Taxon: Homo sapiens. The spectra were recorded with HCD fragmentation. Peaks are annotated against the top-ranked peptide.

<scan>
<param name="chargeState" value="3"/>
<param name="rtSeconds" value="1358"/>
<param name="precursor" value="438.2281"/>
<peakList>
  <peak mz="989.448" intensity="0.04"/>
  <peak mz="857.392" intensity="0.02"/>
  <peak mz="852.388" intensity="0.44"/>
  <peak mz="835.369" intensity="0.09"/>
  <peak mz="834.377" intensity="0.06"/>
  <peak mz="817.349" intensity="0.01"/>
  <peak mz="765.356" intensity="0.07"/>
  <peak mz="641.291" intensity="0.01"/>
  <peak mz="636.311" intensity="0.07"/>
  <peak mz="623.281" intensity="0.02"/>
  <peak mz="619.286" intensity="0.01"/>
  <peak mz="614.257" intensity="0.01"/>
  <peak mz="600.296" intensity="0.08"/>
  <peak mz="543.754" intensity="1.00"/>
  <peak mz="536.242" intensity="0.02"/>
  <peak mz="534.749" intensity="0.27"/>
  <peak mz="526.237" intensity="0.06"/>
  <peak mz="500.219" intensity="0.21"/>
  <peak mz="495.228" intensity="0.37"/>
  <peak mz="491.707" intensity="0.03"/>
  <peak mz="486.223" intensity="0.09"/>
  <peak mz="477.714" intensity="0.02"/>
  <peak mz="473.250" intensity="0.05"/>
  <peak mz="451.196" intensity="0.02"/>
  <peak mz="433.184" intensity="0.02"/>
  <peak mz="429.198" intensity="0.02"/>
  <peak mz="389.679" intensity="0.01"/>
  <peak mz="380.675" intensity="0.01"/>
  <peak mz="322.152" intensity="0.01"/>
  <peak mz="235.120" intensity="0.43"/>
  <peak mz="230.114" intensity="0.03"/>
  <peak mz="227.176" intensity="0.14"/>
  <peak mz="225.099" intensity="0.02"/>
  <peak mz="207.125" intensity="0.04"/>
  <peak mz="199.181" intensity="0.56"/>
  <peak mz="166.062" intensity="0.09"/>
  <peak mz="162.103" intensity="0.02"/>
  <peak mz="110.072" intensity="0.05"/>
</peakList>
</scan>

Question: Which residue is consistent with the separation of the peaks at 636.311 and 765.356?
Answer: The gap comes to 129.045. The residue that fits is glutamate (E), residue mass 129.043.

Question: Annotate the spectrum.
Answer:
| m/z | ion |
|---|---|
| 230.11 | y2 +PN |
| 473.25 | y4 +SR |
| 636.31 | y5 +Y |
| 765.36 | y6 +E |
| 852.39 | y7 +S |
| 989.45 | y8 +H |
| 495.23 | y8^2+ |
| 543.75 | y9^2+ +P |
| 600.30 | y10^2+ +L |
| 227.18 | b2 +LL |
| 619.29 | y5-NH3 |
| 834.38 | y7-H2O |
| 835.37 | y7-NH3 |
| 486.22 | y8-H2O^2+ |
| 534.75 | y9-H2O^2+ |
| 199.18 | a2 |
| 207.13 | internal-PH-CO |
| 225.10 | internal-HS |
| 235.12 | internal-PH |
| 322.15 | internal-PHS |
| 451.20 | internal-PHSE |
| 614.26 | internal-PHSEY |
| 110.07 | H immonium |

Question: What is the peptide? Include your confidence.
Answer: LLPHSEYSRPN
Match probability: 0.99

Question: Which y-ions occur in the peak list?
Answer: y2, y4, y5, y6, y7, y8, y9 and y10.